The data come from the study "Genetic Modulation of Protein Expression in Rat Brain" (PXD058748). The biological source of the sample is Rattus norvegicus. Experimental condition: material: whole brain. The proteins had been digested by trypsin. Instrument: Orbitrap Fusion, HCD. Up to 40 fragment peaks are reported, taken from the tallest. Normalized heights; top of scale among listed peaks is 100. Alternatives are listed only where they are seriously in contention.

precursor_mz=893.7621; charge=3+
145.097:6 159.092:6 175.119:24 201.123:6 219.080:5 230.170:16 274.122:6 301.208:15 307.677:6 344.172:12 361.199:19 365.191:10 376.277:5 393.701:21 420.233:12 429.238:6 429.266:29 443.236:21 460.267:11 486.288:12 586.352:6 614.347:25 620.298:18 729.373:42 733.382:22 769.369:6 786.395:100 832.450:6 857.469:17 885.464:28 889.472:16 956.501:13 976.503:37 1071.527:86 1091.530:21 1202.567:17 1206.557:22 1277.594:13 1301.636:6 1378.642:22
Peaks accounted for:
175.119	y1
361.199	y2
460.267	y3
620.298	y4
733.382	y5
832.450	y6
889.472	y7
976.503	y8
1091.530	y9
1206.557	y10
1277.594	y11
1378.642	y12
301.208	b1
429.266	b2
486.288	b3
614.347	b4
729.373	b5
786.395	b6
885.464	b7
956.501	b8
1071.527	b9
1202.567	b10
1301.636	b11
344.172	y2-NH3
443.236	y3-NH3
769.369	b6-NH3
586.352	a4
857.469	a7
201.123	VT internal
274.122	LC(cam) internal
159.092	Imm-W
230.170	tag ion
What it could be:
  (tmt)-AQGQDGVADMVTADDSGVLC(cam)VWR (prob. 0.99)
Modified residues: a TMT 6/10/11-plex tag on the N-terminus and carbamidomethylation on C20
Formula: C109[13C]4H180N31[15N]O39S2
Calculated mass: 2678.2631 Da
Precursor error: +0.5 ppm
Explained intensity: 91%
Bonds covered: 22 of 22
From protein: WD repeat domain 54 (Wdr54, D3ZX63)
Location: 175-197
Taxon: Rattus norvegicus
Measured neutral mass: 2678.264 Da
Order not shown by the fragments: none